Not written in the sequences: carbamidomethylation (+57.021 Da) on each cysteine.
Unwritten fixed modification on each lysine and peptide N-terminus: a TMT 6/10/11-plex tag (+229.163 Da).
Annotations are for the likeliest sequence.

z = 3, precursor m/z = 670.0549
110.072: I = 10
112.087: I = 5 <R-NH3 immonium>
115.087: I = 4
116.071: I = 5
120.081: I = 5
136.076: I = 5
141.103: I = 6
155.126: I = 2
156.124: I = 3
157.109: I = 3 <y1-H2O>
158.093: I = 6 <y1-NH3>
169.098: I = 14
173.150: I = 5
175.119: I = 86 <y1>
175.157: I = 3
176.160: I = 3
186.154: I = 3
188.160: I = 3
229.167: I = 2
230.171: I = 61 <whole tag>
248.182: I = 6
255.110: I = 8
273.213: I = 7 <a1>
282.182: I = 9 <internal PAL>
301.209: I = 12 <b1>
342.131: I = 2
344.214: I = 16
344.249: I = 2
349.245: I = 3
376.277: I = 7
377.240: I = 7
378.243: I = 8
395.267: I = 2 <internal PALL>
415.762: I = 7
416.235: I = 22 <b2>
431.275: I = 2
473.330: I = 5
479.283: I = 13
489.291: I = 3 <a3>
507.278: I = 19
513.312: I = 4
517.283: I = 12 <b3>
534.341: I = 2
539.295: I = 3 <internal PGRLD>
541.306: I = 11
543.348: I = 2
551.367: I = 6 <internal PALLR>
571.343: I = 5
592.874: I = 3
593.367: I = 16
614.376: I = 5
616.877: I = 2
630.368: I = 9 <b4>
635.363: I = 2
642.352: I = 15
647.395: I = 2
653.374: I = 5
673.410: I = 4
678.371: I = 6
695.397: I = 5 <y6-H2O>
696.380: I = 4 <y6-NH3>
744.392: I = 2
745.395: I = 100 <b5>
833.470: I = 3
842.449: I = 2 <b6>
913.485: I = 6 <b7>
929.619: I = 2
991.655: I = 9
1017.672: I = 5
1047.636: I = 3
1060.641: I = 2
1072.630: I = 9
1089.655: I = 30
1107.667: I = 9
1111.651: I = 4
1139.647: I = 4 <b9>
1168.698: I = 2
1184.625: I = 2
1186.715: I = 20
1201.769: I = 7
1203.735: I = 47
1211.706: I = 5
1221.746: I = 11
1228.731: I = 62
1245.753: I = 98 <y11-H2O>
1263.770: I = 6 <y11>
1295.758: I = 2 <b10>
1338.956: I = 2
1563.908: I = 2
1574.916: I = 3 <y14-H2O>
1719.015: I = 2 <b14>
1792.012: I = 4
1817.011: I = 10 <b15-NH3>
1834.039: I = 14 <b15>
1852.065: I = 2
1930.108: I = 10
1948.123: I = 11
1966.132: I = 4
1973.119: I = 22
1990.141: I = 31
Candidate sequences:
1) ADTLDPALLRPGRLDR: 0.99
Mods: only the fixed ones
Calculated monoisotopic mass: 2007.1428 Da
Precursor mass error: +0.0 ppm
Source protein: 26S proteasome regulatory subunit 6B (PSMC4, P43686)
Position in protein: 314-329
Measured neutral mass: 2007.143 Da
Residues whose order the peaks leave open: P11-L14

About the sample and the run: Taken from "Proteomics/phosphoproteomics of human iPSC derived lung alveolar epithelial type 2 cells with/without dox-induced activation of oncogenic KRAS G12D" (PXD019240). Source species: Homo sapiens. Recorded for this sample: strain: iPSC line with NKX2-1 GFP and SFTPC tdTomato reporters; material: iPSC-derived alveolar epithelial type 2 cells; genotype: doxycycline-inducible KRAS G12D in AAVS1; extract: whole proteome; tmt mix: doxycycline vs vehicle. The digesting enzyme was trypsin. The data come from Q Exactive HF-X. Note that fragments of known charge are reported as if singly charged.